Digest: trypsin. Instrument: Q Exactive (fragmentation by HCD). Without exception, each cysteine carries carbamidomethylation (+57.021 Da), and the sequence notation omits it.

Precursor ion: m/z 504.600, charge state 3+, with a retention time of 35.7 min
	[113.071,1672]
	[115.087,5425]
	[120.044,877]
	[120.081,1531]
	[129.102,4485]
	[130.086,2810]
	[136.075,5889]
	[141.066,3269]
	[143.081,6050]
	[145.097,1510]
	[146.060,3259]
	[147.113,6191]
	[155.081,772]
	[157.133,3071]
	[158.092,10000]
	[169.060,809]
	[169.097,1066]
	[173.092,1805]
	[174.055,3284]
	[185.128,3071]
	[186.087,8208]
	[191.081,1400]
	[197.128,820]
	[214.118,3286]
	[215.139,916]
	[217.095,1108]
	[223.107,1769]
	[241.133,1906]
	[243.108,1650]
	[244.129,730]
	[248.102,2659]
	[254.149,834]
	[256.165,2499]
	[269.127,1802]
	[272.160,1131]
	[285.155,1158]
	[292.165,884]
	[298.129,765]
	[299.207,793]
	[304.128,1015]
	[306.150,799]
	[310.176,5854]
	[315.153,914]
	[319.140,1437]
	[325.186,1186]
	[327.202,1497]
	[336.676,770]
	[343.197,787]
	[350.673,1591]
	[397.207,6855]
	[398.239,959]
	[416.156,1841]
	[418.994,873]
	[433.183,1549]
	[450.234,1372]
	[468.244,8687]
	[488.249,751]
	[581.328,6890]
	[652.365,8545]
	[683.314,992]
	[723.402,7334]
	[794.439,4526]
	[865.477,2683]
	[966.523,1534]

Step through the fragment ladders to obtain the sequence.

The 3+ precursor ion, m/z 504.600, has neutral mass 1510.778 Da.

In the y series, reading runs from the C-terminus and begins at water plus a proton (19.018):
y1 147.113: +128.095 = K
y2 310.176: +163.063 = Y
y3 397.207: +87.031 = S
y4 468.244: +71.037 = A
y5 581.328: +113.084 = L/I
y6 652.365: +71.037 = A
y7 723.402: +71.037 = A
y8 794.439: +71.037 = A
y9 865.477: +71.038 = A
y10 966.523: +101.046 = T
The whole peptide (MH+) lies 545.26 above the last y ion, matching a stretch of undetermined residues

b ladder as read from the N-terminus, with a proton (1.007) as the base:
b2 186.087: +185.080 = a mass that would fit A + N, or G + Q
b3 243.108: +57.021 = G
b4 433.183: +190.075 = W(+3.99)

b 433.183 plus y 966.523 differs from the neutral mass plus two protons by 113.09 = L/I

Result: [185.080 Da]GW[+3.9949]LTAAAALASYK, incomplete where a mass is shown. L is written for L/I.

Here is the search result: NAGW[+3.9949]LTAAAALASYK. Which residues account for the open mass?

NA weighs 185.080, for the gap of 185.080.
Calculated mass 1510.778 Da; observed 1510.778 Da.

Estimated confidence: high
Labelled peaks: 147.113 y1 | 310.176 y2 | 397.207 y3 | 468.244 y4 | 581.328 y5 | 652.365 y6 | 723.402 y7 | 794.439 y8 | 865.477 y9 | 966.523 y10 | 186.087 b2 | 243.108 b3 | 433.183 b4 | 129.102 y1-18 | 130.086 y1-17 | 292.165 y2-18 | 450.234 y4-18 | 169.060 b2-17 | 416.156 b4-17 | 158.092 a2 | 115.087 internal AA-28 | 143.081 internal AA | 145.097 internal TA-28 | 155.081 internal TA-18 | 157.133 internal AL-28 | 173.092 internal TA | 185.128 internal AL | 197.128 internal LT-18 | 214.118 internal AAA | 215.139 internal LT | 244.129 internal TAA | 248.102 internal GW[+3.9949] | 254.149 internal LAS-18 | 256.165 internal AAL | 272.160 internal LAS | 285.155 internal AAAA | 319.140 internal AGW[+3.9949] | 327.202 internal AAAL | 343.197 internal ALAS | 136.075 imm. Y